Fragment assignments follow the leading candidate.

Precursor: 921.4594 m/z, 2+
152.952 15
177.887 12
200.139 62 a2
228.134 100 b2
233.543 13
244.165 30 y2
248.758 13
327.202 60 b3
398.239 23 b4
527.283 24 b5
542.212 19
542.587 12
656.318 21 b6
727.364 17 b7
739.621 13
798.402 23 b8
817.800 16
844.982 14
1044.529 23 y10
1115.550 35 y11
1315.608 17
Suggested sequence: (+57.02)-AVVAEEAAATEEVEAAPK - 0.40

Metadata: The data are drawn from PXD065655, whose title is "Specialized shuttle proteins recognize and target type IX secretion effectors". The sample analysed here came from Flavobacterium johnsoniae. Sample conditions: strain: CJ1827 (streptomycin-resistant derivative of ATCC 17061); material: cell lysate; medium: Casitone Yeast Extract (CYE); extract: anti-GFP co-immunoprecipitation after DSSO cross-linking. Cleaved with trypsin. Spectra from Q Exactive Plus. Charge deconvolution was applied to those fragments whose charge was readable.